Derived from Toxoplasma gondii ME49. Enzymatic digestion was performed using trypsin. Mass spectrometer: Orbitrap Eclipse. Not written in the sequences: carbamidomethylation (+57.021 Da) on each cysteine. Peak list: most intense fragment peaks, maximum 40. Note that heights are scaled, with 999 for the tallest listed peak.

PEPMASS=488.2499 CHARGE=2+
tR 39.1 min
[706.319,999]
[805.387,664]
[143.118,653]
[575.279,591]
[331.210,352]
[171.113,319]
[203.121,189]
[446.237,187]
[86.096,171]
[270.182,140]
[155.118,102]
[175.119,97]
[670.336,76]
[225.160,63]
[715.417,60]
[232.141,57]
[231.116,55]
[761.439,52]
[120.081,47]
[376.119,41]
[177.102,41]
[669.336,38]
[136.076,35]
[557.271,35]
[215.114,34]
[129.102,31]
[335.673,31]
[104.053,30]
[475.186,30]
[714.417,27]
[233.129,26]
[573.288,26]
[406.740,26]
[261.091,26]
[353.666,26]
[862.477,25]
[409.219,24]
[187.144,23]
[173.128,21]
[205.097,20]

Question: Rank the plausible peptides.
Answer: GIVMEDVGR
Chance of being right: 0.99

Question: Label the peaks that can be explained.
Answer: Imm-L/I at 86.096, Imm-M at 104.053, a2 at 143.118, b2 at 171.113, y1 at 175.119, int VM-28 at 203.121, y2-17 at 215.114, int VM at 231.116, y2 at 232.141, int ME at 261.091, b3 at 270.182, y3 at 331.210, y6^2 at 353.666, int MED at 376.119, y4 at 446.237, int VMED at 475.186, y5-18 at 557.271, y5 at 575.279, y6 at 706.319, y7 at 805.387

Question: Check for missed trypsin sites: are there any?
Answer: Missed sites: 0.